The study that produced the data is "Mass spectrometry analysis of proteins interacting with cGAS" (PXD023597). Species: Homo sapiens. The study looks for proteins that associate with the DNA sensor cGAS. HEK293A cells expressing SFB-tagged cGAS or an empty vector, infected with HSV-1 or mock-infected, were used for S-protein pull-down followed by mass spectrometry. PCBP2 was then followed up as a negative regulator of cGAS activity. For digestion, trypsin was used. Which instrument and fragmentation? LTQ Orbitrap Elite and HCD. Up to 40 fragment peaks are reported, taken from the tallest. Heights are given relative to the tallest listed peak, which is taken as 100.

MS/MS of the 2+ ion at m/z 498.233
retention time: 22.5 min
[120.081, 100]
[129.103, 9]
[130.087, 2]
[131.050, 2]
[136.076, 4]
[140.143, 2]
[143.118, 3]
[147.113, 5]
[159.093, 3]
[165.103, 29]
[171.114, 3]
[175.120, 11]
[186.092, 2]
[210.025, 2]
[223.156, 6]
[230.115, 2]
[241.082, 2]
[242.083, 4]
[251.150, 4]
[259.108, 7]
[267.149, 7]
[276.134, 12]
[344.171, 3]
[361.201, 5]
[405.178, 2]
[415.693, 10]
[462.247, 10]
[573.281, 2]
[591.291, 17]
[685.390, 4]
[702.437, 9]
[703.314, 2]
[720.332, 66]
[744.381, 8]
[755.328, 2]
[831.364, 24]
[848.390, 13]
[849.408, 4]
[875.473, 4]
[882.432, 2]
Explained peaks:
* 175.120 = y1+ +R
* 361.201 = y2+ +W
* 462.247 = y3+ +T
* 591.291 = y4+ +E
* 720.332 = y5+ +E
* 848.390 = y6+ +Q
* 276.134 = b2+ +FQ
* 405.178 = b3+ +E
* 344.171 = y2-NH3+
* 573.281 = y4-H2O+
* 831.364 = y6-NH3+
* 415.693 = y6-H2O++
* 259.108 = b2-NH3+
* 120.081 = immonium F
* 159.093 = immonium W
Call: FQEETWR, confident
Modifications: none
Molecular formula: C45H62N12O14
Explained intensity: 70%
Bonds covered: 6 of 6
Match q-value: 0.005
Protein: Cyclic GMP-AMP synthase (CGAS, Q8N884)
Protein's organism: Homo sapiens
Measured neutral mass: 994.451 Da
Cleavage: one end was not made by the enzyme
Order not shown by the fragments: none